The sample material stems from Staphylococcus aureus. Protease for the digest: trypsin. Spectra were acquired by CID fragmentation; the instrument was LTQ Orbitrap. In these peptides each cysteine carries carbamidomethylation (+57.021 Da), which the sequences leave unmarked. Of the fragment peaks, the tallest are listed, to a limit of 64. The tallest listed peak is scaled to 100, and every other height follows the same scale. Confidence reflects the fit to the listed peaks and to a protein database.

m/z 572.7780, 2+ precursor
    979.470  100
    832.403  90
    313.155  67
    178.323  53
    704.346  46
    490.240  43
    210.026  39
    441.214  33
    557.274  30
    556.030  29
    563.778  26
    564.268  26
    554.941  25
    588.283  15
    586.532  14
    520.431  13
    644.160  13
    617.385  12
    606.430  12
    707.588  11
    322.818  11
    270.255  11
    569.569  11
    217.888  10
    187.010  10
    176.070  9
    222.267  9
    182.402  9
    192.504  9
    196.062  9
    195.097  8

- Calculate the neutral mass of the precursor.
  Using (m/z − 1.00728) × 2, the mass is 1143.541 Da.

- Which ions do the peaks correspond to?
  979.47: b8, 832.40: b7, 313.16: y2, 704.35: b6, 441.21: y3, 557.27: b5, 563.78: prec-H2O 2+, 564.27: prec-NH3 2+, 588.28: y4

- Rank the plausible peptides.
  MPSQLFQFF
Estimated confidence: near certain, 98%

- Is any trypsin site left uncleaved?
  Zero missed sites.

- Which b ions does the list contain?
  b5, b6, b7 and b8.

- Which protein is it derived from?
  Glutaryl-CoA dehydrogenase (EIH03_05725, A0AB37XU80), residues 84 to 92 (not unique: other genes encoding it, 12).

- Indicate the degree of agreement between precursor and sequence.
  Computed m/z 572.7784, giving -0.7 ppm error.